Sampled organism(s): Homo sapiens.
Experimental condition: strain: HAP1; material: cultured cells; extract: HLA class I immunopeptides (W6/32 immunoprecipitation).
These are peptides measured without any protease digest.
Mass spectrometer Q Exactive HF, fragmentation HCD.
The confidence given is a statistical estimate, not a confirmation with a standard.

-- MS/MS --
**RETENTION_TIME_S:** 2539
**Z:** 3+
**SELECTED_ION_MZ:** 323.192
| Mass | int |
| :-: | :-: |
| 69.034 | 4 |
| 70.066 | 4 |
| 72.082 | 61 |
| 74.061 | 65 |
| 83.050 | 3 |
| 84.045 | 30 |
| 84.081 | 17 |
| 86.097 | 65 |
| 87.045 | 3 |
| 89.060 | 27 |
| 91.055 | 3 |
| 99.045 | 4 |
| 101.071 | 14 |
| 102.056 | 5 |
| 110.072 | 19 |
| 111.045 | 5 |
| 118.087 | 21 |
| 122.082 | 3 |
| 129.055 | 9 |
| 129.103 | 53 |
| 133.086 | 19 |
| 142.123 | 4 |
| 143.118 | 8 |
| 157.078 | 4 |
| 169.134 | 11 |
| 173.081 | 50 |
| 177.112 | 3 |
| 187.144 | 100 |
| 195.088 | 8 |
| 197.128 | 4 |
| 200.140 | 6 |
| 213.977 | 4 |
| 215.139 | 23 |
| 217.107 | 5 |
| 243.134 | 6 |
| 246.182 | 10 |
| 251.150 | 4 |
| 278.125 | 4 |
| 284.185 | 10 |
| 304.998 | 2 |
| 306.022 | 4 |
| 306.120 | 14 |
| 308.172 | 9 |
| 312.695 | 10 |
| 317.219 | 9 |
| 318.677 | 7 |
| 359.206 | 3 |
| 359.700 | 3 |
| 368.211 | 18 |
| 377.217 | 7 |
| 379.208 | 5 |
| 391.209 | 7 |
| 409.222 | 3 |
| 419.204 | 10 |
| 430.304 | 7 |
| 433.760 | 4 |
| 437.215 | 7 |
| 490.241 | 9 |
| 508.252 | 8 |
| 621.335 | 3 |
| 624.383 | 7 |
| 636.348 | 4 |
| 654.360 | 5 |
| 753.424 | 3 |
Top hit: TLEGHLAKV
Match confidence: confident, 99%
Mods: none; Monoisotopic mass: 966.5498 Da; Intensity explained: 62%; Bond coverage: 8 of 8; Species: Homo sapiens; Neutral mass: 966.554 Da
Identified fragments: 187.144 = a2 | 86.097 = immonium L/I | 74.061 = a1 | 72.082 = immonium V | 84.045 = immonium E-18 | 215.139 = b2 | 118.087 = y1 | 110.072 = immonium H | 368.211 = y7-18(2+) | 84.081 = immonium K-17 | 246.182 = y2 | 284.185 = y5(2+) | 312.695 = y6(2+) | 308.172 = GHL internal | 317.219 = y3 | 195.088 = GH internal | 437.215 = LEGH internal | 377.217 = y7(2+) | 430.304 = y4 | 624.383 = y6 | 243.134 = LE internal | 200.140 = AK internal | 379.208 = GHLA internal | 102.056 = immonium E | 251.150 = HL internal | 433.760 = y8(2+) | 197.128 = b2-18 | 753.424 = y7